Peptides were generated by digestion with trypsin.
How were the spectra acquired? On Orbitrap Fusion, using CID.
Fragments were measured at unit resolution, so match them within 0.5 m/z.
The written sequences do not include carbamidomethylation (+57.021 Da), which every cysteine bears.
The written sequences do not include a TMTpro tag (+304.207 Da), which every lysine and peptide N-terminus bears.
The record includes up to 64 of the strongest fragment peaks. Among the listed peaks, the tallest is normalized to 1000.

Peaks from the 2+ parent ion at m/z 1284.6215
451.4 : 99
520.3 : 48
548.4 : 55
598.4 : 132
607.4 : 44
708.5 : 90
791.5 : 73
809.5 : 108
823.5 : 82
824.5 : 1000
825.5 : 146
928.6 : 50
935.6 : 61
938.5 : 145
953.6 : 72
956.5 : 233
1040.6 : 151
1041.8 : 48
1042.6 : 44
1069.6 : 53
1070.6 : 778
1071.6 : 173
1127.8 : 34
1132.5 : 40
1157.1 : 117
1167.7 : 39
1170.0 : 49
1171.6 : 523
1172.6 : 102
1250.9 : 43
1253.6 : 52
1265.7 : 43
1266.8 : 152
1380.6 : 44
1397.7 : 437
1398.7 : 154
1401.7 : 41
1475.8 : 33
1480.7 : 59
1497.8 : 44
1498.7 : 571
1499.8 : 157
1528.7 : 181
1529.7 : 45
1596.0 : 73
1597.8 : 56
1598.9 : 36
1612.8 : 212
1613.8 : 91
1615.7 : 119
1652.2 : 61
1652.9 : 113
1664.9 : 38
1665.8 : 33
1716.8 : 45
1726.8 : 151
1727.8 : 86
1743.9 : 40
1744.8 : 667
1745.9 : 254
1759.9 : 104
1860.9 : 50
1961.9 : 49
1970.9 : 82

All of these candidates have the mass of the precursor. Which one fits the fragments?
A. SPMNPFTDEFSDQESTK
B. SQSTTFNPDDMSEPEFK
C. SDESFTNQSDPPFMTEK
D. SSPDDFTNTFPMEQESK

Choice B, SQSTTFNPDDMSEPEFK.

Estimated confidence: 99%
Explained peaks:
451.4 y1+
598.4 y2+
824.5 y4+
953.6 y5+
1040.6 y6+
1171.6 y7+
1401.7 y9+
1498.7 y10+
1612.8 y11+
1759.9 y12+
1860.9 y13+
1961.9 y14+
520.3 b2+
607.4 b3+
708.5 b4+
809.5 b5+
956.5 b6+
1070.6 b7+
1167.7 b8+
1397.7 b10+
1528.7 b11+
1615.7 b12+
1744.8 b13+
1970.9 b15+
935.6 y5-H2O+
1480.7 y10-H2O+
791.5 b5-H2O+
938.5 b6-H2O+
1265.7 b9-NH3+
1380.6 b10-NH3+
1597.8 b12-H2O+
1726.8 b13-H2O+
928.6 a6+
1716.8 a13+
825.5 y4+ 13C
1041.8 y6+ 13C
1071.6 b7+ 13C
1172.6 y7+ 13C
1398.7 b10+ 13C
1499.8 y10+ 13C
1529.7 b11+ 13C
1613.8 y11+ 13C
1745.9 b13+ 13C